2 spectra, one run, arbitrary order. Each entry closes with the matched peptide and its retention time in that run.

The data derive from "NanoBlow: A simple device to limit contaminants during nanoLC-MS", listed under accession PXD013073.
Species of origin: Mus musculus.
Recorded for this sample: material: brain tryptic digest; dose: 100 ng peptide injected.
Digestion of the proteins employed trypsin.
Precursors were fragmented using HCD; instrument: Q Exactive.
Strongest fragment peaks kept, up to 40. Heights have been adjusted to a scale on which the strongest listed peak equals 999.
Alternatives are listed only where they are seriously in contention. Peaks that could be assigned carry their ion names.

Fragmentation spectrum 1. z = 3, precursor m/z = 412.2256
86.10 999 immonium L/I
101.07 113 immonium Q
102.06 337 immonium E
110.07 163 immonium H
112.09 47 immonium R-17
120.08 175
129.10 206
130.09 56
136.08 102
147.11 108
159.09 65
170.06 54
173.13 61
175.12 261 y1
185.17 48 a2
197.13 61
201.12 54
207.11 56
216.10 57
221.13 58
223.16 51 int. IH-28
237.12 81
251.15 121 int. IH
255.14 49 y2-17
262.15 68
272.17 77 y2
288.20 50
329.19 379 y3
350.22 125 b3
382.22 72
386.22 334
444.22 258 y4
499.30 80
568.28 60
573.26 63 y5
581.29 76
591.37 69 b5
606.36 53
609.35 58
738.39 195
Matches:
- VIHIQAEN[Deamidated]GPR (confidence 0.99)
Retention time: 30.0 min

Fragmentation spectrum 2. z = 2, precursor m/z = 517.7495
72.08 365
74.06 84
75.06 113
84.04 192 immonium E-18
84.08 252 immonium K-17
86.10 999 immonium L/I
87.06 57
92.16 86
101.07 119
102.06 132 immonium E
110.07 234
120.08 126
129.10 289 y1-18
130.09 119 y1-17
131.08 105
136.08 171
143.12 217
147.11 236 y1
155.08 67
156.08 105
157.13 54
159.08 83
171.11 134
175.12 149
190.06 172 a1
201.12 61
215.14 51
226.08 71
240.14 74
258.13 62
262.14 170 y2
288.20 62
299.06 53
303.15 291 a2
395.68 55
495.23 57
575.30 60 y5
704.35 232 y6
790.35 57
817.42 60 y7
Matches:
- [Carbamidomethyl]-C[Carbamidomethyl]IEEAIDK (confidence 0.90)
Retention time: 36.8 min